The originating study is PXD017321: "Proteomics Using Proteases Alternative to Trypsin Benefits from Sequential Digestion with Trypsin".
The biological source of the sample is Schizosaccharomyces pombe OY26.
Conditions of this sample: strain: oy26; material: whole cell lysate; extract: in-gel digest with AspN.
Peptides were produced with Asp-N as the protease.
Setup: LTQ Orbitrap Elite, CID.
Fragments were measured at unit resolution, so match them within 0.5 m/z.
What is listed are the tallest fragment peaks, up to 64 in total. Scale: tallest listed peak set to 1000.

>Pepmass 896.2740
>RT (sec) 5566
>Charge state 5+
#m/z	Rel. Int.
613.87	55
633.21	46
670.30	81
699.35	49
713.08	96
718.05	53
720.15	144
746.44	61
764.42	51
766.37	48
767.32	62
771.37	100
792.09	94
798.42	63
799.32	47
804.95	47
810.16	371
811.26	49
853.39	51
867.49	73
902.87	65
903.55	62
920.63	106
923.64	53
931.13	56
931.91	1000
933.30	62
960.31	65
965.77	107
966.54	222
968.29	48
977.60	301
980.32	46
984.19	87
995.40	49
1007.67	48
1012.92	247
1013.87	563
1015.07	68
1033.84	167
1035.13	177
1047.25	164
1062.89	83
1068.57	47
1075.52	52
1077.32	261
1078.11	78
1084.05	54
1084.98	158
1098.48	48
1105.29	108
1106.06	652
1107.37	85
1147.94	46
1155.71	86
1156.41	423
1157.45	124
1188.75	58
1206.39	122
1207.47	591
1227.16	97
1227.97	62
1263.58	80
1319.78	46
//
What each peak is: y(16)++ (931.91); y(27)+++ (1013.87); y(20)++ (1156.41); y(14)++ (810.16); y(18)++ (1077.32); y(17)++ (1012.92); b(9)-H2O (966.54); b(19)++ (1033.84); y(28)+++ (1047.25); b(13)++ (720.15); b(17)++ (920.63); y(20)+++ (771.37); b(23)++ (1227.16); b(15)++ (792.09); b(12)++ (670.30); y(22)++ (1263.58); b(7) (798.42); b(6) (699.35); b(10) (1098.48); y(23)++ (1319.78)
Likeliest peptide: DKVEKVVVSNKIVGSPC[Carbamidomethyl]LLTTGQYGWSANMERIMKAQALR [confident, 99%]
Chemical formula: C195H326N56O58S3
Intensity explained: 49%
Cleavages seen: 14 of 39
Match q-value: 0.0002
From protein: Heat shock protein 90 homolog (swo1, P41887)
Protein positions: 556-595
Organism: Schizosaccharomyces pombe